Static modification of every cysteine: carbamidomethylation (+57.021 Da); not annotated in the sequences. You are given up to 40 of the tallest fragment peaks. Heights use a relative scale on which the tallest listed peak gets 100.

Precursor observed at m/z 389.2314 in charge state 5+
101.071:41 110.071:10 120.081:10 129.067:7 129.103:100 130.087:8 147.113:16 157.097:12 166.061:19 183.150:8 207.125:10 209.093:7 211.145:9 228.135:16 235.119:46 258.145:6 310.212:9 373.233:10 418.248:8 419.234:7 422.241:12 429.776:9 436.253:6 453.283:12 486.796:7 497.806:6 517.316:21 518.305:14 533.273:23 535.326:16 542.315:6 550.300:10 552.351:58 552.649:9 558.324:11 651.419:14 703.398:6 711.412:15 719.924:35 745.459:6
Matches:
  LGVPHPLQQNLNKDKIK	90%
Elemental formula: C87H148N26O24
Error: +2.4 ppm
Explained intensity: 43%
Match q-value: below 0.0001
Order taken from the database: L1-V3, P4-H5, P6-Q9, K13-I16
Assigned peaks: 129.103: y1-H2O+; 101.071: Imm-Q; 719.924: y12++; 147.113: y1+; 711.412: b13-H2O++; 558.324: y14+++; 373.233: y6++; 110.071: Imm-H; 429.776: y7++; 211.145: y5+++; 130.087: y1-NH3+; 486.796: y8++; 542.315: y9-NH3++; 745.459: y6+

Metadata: Conditions of this sample: material: tempeh; extract: SDS lysate, S-Trap tryptic peptides. Protease used: trypsin. The mass spectrometer used was Orbitrap Exploris 480, with HCD as the fragmentation method.